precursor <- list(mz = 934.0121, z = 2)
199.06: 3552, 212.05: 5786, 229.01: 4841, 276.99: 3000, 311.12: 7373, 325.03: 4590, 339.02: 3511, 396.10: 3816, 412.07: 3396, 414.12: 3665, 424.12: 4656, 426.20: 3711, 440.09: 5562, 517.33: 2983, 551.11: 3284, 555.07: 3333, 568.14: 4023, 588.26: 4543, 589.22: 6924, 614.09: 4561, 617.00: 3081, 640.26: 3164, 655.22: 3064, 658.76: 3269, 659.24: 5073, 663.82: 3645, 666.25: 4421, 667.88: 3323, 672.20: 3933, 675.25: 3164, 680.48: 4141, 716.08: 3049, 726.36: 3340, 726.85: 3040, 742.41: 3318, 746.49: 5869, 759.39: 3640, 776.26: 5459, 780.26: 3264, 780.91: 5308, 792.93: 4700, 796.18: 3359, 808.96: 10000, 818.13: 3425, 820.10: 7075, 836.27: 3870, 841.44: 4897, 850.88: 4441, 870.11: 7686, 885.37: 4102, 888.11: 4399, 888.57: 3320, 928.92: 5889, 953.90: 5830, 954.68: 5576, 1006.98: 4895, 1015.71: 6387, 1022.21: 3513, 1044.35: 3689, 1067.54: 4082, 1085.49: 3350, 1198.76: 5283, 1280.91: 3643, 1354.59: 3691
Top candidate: LPNVESLNLEVAGVEVGK
Match confidence: 90%
Mods: none
Formula: C82H139N21O28
Explained intensity: 8%
Taxon: Trichodesmium erythraeum
Residues the ladder does not order: L1-N3, E5-S6, L7-V11, G13-K18
Peak labels: 588.26 -> y6 | 659.24 -> y7 | 325.03 -> b3 | 424.12 -> b4 | 640.26 -> b6

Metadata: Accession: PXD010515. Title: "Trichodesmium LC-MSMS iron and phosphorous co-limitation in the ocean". Sample organism: Trichodesmium erythraeum IMS101. Conditions of this sample: strain: IMS101. The proteins underwent trypsin digestion. For these measurements the instrument was Orbitrap Fusion. Fragment masses are of low resolution, good to about 0.5 m/z.